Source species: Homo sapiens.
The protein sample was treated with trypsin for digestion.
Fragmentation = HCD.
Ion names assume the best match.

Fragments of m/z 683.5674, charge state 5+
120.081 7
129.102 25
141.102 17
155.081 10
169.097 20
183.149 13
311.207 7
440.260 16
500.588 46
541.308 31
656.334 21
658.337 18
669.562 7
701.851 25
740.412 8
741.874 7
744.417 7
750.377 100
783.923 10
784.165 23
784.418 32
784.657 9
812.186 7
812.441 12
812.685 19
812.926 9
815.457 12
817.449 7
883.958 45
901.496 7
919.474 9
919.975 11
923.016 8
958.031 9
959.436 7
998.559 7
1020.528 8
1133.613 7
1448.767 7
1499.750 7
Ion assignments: 440.26 y4, 541.31 y5, 656.33 y6, 998.56 y9, 658.34 y12^2+, 701.85 y13^2+, 1499.75 y14, 750.38 y14^2+, 500.59 y14^3+, 883.96 y17^2+, 919.47 y18^2+, 169.10 b2, 815.46 b7, 1448.77 b12, 901.50 b16^2+, 958.03 b17^2+, 141.10 a2, 155.08 int(PG), 744.42 int(PIFMRV), 120.08 imm F, 919.98 y18^2+ 13C
Interpretation: APIFMRVPFLEFKAPGIPSGMETLKDTPAPR (fairly confident, 90%)
Modifications: none | Chemical formula: C158H249N39O41S2 | Calculated monoisotopic mass: 3412.8040 Da | Precursor error: -1.0 ppm | Backbone bonds with an ion: 13 of 30 | Source protein: Sulfotransferase 1A1 (SULT1A1, P50225) | Residues: 73-103 | Organism: Homo sapiens | Order taken from the database: A1-P2, I3-V7, P8-F12, P15-G16, G20-E22, T23-K25, P28-R31